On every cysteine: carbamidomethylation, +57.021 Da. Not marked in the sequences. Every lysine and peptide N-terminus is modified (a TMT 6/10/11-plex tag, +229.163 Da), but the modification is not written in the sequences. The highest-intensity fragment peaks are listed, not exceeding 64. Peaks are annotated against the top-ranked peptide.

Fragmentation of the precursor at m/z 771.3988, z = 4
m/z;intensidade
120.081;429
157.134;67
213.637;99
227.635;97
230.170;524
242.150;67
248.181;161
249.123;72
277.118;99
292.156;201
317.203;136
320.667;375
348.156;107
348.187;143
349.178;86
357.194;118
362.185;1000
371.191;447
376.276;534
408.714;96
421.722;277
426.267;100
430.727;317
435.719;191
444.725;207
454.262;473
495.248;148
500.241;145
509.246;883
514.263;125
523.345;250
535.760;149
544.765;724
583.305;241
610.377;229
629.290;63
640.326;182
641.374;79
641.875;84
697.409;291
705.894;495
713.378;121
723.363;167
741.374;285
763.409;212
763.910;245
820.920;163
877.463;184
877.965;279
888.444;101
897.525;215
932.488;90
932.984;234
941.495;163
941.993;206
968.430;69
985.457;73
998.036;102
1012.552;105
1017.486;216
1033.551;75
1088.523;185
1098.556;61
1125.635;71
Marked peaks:
376.276	y1 +K
523.345	y2 +F
610.377	y3 +S
697.409	y4 +S
897.525	y6 +SL
1012.552	y7 +D
1125.635	y8 +I
641.374	y9^2 +R
705.894	y10^2 +E
763.409	y11^2 +D
820.920	y12^2 +D
877.463	y13^2 +L
941.495	y14^2 +Q
998.036	y15^2 +I
1033.551	y16^2 +A
317.203	b1 +S
454.262	b2 +H
227.635	b2^2
583.305	b3 +E
292.156	b3^2
640.326	b4 +G
320.667	b4^2
741.374	b5 +T
371.191	b5^2
888.444	b6 +F
444.725	b6^2
1017.486	b7 +E
509.246	b7^2
1088.523	b8 +A
544.765	b8^2
932.488	y14-H2O^2
932.984	y14-NH3^2
723.363	b5-H2O
362.185	b5-H2O^2
435.719	b6-H2O^2
500.241	b7-H2O^2
535.760	b8-H2O^2
426.267	a2
713.378	a5
242.150	int(IQ)
249.123	int(TF)
277.118	int(FE)
348.156	int(FEA)
514.263	int(DERI)
120.081	immonium F
230.170	tag ion
641.875	y9^2 M+1
763.910	y11^2 M+1
877.965	y13^2 M+1
941.993	y14^2 M+1
What it could be:
1. SHEGTFEAIQLDDERIDSLSSFK | 99%
PTMs: only the fixed ones; Formula: C129[13C]8H214N32[15N]2O46; Theoretical neutral mass: 3081.5661 Da; Error: +0.0 ppm; Matched intensity: 87%; Backbone bonds with an ion: 21 of 22; Protein match: Collagen alpha-2(VI) chain (COL6A2, P12110); Location: 666-688; Species: Homo sapiens; Observed mass: 3081.566 Da; Cleavage: one end was not made by the enzyme

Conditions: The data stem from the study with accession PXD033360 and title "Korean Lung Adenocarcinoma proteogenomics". The sample is from Homo sapiens. Experimental condition: material: lung tissue; clinical group: never-smoker lung adenocarcinoma without EGFR or ALK alteration; extract: tryptic peptides, high-pH reversed-phase fraction, global proteome; fraction: 3. Digestion: trypsin. Spectra from Q Exactive, fragmentation method HCD.